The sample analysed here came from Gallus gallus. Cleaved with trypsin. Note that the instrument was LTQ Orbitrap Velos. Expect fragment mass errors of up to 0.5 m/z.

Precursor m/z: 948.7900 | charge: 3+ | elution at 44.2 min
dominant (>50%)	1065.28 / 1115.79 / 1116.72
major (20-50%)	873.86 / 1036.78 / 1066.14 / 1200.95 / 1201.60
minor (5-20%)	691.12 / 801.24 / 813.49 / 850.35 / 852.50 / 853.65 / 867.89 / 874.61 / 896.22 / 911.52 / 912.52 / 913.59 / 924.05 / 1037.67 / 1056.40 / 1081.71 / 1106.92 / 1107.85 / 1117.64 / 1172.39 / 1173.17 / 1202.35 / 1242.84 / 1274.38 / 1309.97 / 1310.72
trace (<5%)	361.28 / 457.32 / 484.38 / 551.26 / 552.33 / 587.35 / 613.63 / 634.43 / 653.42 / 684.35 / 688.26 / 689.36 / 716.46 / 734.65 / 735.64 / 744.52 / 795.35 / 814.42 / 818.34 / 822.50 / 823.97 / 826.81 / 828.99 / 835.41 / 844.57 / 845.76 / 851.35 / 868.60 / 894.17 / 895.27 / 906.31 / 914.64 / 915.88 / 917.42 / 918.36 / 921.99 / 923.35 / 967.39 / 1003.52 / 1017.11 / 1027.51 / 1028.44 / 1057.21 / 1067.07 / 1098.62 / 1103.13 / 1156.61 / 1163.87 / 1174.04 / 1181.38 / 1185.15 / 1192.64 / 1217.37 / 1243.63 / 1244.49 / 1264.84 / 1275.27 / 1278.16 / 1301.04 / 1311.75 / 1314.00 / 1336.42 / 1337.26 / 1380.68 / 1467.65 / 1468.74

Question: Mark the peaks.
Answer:
ion	m/z
y6	684.35
b7	716.46
y7	813.49
y7 iso1	814.42
b9-18	852.50
b9-18 iso1	853.65
y25(3+)	873.86
y8	912.52
y8 iso1	913.59
y9	1027.51
y9 iso1	1028.44
y19(2+)	1036.78
y20(2+)	1065.28
y21(2+)	1115.79
y10	1156.61
y22(2+) or b23-18(2+)	1172.39
y23(2+)	1200.95
y24(2+)	1274.38
y25(2+)	1309.97
y12	1380.68
y13	1467.65
y13 iso1	1468.74

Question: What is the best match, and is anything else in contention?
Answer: {"LLAM[Oxidation]GITGPEGHALSHSEDVEAEATHR": "99%"}

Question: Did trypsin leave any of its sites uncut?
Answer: There are none.

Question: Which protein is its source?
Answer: Dihydropyrimidinase (DPYS, A0A8V0YK52), residues 251 to 277.